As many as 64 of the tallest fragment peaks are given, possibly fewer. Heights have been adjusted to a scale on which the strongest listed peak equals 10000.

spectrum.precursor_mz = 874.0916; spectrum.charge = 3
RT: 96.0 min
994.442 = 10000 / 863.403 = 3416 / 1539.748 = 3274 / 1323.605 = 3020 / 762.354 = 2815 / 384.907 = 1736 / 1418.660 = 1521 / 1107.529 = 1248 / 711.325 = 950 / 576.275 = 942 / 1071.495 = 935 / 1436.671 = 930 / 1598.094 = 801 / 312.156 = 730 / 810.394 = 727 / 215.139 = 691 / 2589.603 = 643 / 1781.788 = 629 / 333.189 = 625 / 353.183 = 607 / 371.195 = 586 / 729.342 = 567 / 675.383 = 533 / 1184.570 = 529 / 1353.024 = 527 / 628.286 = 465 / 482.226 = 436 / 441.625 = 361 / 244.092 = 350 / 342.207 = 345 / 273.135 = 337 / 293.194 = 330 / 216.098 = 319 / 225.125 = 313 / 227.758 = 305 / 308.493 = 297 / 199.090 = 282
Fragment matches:
y3: 333.189
y5: 576.275
y6: 762.354
y7: 863.403
y8: 994.442
y9: 1107.529
y11: 1323.605
y12: 1436.671
b3: 371.195
b5: 628.286
b6: 729.342
b9: 1071.495
b10: 1184.570
y12-H2O: 1418.660
b2-H2O: 225.125
b3-H2O: 353.183
b4-H2O: 482.226
b6-H2O: 711.325
b7-H2O: 810.394
a2: 215.139
DQ-CO internal: 216.098
DQ internal: 244.092
Peptide call: EIQEQTVDQIIDTIMTWNEGTR
How sure: 0.99
Mods: none
Calculated mass: 2619.2486 Da
Mass error: +1.6 ppm
Explained intensity: 74%
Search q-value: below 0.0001
Protein: UvrABC system protein A (uvrA, A0A0B7GW84)
Stretches of unproven order: E1-Q3, E4-Q5, V7-Q9, D12-T13, N18-E19, G20-R22

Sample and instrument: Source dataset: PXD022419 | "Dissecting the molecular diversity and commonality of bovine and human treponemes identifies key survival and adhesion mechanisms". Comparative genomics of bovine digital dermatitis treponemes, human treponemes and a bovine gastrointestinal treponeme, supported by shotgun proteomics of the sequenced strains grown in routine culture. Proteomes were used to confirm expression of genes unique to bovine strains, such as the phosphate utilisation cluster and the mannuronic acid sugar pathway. Conditions of this sample: organism: Treponema phagedenis; material: cell pellet. Proteolytic enzyme: trypsin. Instrument = Q Exactive.